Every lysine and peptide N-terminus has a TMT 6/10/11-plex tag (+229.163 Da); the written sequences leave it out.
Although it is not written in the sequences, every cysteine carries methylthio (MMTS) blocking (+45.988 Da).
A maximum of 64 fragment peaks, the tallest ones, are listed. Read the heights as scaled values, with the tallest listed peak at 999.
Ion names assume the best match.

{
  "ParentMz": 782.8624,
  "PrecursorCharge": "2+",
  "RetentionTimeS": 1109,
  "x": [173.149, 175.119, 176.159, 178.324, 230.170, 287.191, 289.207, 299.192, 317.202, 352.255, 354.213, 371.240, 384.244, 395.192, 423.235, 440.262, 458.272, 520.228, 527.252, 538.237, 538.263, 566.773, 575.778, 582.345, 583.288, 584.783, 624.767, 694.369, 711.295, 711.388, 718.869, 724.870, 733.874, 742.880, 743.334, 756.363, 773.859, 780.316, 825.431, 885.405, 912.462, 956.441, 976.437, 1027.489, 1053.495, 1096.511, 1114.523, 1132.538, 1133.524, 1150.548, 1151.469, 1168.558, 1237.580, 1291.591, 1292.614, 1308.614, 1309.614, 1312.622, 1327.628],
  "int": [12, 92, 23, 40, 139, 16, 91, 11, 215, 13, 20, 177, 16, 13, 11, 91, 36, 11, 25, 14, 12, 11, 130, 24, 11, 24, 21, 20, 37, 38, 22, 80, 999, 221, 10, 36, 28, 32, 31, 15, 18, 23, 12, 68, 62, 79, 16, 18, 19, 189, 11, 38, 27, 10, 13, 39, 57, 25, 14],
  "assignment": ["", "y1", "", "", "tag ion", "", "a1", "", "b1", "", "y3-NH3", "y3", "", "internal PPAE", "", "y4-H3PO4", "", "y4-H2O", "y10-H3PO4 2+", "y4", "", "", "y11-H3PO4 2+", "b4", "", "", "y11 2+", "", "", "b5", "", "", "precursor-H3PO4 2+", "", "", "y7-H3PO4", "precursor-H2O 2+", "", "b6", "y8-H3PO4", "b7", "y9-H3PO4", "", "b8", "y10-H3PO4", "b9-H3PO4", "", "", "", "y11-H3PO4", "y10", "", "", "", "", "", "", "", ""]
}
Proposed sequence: SPPAENSDS(ph)PVR
Reliability: 99%
Mods: phosphorylation on S9
Elemental formula: C59[13C]4H103N17[15N]O26P
Precursor mass error: -2.0 ppm
Backbone bonds with an ion: 9 of 11
Precursor neutral mass: 1563.710 Da
Order not shown by the fragments: P3-A4, P10-V11

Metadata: Sample from Mus musculus. The sample: strain: C57BL/6J; material: quadriceps muscle; extract: TiO2 phosphopeptide enrichment (acetyl-lysine flow-through); sex: male; mixed groups: young, aged, aged + Corylin, pooled reference. Peptides were generated by digestion with trypsin. The experiment used Orbitrap Fusion Lumos as its mass spectrometer.